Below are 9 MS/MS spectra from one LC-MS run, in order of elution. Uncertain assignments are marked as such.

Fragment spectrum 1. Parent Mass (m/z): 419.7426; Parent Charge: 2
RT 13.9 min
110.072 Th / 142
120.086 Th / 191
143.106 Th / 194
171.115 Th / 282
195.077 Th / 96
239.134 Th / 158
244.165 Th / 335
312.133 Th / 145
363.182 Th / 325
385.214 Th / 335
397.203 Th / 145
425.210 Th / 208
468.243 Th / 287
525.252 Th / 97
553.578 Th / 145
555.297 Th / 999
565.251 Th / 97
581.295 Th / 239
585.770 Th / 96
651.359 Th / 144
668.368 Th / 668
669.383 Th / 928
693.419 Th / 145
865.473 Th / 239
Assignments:
y2	244.165
y5	555.297
y6	668.368
b2	171.115
SSH internal	312.133
imm H	110.072
Proposed peptide: GILSSHPK (confidence 0.40)
Precursor neutral mass: 837.471 Da

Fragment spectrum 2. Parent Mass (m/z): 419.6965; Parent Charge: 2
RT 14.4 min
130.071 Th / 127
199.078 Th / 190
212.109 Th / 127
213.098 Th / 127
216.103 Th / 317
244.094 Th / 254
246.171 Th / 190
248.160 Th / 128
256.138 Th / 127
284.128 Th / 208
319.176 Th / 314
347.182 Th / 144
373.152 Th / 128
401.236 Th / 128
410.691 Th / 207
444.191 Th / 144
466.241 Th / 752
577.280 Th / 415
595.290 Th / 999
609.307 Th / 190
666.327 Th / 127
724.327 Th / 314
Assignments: -
Proposed peptide: none found
Precursor neutral mass: 837.378 Da

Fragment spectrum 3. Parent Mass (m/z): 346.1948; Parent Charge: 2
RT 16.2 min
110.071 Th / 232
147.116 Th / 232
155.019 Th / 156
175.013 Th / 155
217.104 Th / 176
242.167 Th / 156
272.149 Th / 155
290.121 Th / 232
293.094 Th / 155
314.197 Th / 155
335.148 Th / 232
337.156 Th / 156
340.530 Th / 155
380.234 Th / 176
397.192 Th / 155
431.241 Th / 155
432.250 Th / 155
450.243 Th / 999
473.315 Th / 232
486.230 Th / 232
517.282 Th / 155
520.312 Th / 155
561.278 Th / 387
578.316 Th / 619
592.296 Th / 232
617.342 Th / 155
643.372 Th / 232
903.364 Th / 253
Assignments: -
Proposed peptide: no reliable match
Precursor neutral mass: 690.375 Da

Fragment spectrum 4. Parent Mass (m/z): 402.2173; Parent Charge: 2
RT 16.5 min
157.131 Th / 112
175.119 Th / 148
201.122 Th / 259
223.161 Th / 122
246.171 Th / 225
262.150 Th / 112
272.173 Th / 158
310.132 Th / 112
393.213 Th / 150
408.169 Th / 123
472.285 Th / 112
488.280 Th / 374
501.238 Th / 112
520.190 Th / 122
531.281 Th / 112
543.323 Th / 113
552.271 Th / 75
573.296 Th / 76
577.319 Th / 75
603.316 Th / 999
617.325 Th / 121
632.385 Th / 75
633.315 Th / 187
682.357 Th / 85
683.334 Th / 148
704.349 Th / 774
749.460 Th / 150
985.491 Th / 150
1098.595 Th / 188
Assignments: -
Proposed peptide: no peptide assigned
Precursor neutral mass: 802.420 Da

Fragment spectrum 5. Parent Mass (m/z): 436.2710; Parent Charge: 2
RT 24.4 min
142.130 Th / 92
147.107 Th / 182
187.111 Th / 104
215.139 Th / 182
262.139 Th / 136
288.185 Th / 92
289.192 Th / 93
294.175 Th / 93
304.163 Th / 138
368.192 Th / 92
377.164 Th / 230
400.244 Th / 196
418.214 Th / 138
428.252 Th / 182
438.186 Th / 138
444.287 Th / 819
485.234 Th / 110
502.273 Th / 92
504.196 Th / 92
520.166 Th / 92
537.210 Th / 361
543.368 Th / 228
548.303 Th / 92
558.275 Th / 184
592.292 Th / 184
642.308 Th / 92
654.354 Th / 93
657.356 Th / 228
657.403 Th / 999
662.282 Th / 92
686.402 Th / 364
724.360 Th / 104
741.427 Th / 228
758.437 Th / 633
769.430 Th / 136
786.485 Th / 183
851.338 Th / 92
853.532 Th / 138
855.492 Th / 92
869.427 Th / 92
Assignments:
y4	444.287
y5	543.368
y6	657.403
b2	215.139
b4	428.252
y7-NH3	741.427
Proposed peptide: LTNVAVVR (confidence 0.50)
Precursor neutral mass: 870.527 Da

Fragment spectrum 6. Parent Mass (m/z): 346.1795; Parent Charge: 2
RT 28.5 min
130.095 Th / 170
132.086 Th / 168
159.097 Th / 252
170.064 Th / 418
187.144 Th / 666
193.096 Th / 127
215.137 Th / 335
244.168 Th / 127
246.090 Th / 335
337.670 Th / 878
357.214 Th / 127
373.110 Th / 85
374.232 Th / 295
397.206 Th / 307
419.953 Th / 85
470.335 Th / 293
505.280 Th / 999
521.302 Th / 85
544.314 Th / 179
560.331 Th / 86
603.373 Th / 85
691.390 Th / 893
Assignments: -
Proposed peptide: no reliable match
Precursor neutral mass: 690.344 Da

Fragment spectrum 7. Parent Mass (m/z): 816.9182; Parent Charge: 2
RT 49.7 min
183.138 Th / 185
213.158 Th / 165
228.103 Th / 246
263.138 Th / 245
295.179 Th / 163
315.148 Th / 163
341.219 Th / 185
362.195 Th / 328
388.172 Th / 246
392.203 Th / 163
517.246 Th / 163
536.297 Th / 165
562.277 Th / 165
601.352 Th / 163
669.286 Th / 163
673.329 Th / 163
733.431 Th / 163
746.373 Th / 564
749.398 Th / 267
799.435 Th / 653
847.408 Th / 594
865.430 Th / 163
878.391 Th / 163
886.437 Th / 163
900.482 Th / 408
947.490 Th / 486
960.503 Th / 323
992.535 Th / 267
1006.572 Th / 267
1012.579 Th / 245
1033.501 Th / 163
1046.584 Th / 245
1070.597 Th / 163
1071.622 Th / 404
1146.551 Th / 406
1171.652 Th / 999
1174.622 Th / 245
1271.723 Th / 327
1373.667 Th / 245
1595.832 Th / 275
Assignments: -
Proposed peptide: no reliable match
Precursor neutral mass: 1631.822 Da

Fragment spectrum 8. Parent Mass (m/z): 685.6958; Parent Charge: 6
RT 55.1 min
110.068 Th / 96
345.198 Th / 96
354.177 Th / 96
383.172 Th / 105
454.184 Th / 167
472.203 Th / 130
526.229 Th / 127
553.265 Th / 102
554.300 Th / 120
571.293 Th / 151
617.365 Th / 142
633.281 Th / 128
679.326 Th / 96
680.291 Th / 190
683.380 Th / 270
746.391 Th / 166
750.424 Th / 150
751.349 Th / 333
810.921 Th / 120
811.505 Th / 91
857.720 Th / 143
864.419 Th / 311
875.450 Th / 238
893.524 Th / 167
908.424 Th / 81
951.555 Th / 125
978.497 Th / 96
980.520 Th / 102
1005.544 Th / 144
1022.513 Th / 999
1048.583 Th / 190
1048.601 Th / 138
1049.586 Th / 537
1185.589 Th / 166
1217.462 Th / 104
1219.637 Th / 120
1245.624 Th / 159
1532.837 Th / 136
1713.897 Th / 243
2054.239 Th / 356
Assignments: -
Proposed peptide: no peptide assigned
Precursor neutral mass: 4108.131 Da

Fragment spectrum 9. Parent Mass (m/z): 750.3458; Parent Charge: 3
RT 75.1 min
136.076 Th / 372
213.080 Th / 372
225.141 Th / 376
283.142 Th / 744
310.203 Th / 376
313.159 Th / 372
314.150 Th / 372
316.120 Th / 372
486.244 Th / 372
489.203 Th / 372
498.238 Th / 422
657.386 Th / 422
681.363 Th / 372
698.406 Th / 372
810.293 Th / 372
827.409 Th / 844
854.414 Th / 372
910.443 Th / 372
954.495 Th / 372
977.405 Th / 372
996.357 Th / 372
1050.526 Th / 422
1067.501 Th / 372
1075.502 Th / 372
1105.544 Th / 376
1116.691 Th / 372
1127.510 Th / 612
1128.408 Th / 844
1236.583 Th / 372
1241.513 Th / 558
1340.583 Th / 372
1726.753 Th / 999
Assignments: -
Proposed peptide: unassigned
Precursor neutral mass: 2248.016 Da

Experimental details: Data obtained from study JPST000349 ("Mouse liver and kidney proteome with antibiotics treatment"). Sample origin: Mus musculus. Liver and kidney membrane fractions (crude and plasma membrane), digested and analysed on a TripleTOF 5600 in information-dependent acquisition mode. Digestion protease: trypsin. The mass spectrometer was TripleTOF 5600.